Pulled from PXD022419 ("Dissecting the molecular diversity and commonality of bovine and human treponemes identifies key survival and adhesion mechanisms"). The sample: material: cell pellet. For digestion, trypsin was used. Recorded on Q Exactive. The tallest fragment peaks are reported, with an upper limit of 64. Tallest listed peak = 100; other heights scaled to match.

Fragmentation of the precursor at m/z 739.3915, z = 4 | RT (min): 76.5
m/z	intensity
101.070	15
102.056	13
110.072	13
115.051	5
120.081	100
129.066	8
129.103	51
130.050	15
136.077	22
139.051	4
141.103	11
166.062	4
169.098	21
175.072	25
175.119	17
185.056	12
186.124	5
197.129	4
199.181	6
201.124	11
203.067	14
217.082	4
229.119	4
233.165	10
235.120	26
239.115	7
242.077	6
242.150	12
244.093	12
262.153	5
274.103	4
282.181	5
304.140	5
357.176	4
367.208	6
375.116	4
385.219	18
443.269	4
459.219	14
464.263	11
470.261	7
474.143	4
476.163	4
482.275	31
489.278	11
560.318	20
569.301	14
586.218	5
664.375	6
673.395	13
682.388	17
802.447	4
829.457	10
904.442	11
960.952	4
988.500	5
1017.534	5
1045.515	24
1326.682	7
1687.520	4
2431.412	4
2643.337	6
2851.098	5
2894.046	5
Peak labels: 175.119 -> y1, 262.153 -> y2, 489.278 -> y4, 560.318 -> y5, 673.395 -> y6, 802.447 -> y7, 988.500 -> y9, 1045.515 -> y10, 1326.682 -> y13, 470.261 -> b4, 199.181 -> a2, 101.070 -> imm(Q), 102.056 -> imm(E)
Sequence: ILQDISEGAGDLTTTLPAIGGEEIANLSR, 90%
Molecular formula: C126H212N34O47; Precursor mass error: +4.2 ppm; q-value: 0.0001; Measured neutral mass: 2953.537 Da; Order not shown by the fragments: I1-D4, I5-L16, P17-I19, G21-E22, N26-L27
Likely interfering peptide: DSGDTQLQNEDDVKEFLSTFLSPHTK, 4+, precursor 738.61. Ions: 203.067 -> b2, 375.116 -> b4, 385.219 -> y3, 476.163 -> b5, 482.275 -> y4, 569.301 -> y5, 682.388 -> y6, 829.457 -> y7, 1017.534 -> y9